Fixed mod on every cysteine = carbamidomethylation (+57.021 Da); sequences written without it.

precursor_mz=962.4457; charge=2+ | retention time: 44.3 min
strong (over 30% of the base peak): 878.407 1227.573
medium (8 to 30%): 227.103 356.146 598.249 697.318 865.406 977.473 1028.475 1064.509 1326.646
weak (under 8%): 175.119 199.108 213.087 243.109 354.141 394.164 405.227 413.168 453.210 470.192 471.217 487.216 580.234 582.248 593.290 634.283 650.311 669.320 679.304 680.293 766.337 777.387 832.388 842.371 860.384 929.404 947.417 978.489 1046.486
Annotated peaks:
- 175.119: y1
- 405.227: y3
- 593.290: y5
- 650.311: y6
- 878.407: y8
- 977.473: y9
- 1064.509: y10
- 1227.573: y11
- 1326.646: y12
- 227.103: b2
- 356.146: b3
- 413.168: b4
- 470.192: b5
- 598.249: b6
- 697.318: b7
- 860.384: b8
- 947.417: b9
- 1046.486: b10
- 580.234: b6-H2O
- 679.304: b7-H2O
- 680.293: b7-NH3
- 842.371: b8-H2O
- 929.404: b9-H2O
- 1028.475: b10-H2O
- 199.108: a2
- 669.320: a7
- 832.388: a8
- 243.109: int. GGQ
Likeliest peptide: PQ[+0.9840]EGGQVYSVPMGGMMVR (0.99)
PTMs: deamidation on Q2
Chemical formula: C81H130N22O26S3
Theoretical neutral mass: 1922.8689 Da
Intensity explained: 86%
Cleavages seen: 13 of 17
Protein: Proteasome subunit beta type-6 (PSMB6, P28072)
Taxon: Homo sapiens

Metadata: Sampled organism(s): Homo sapiens. Fragmentation = HCD.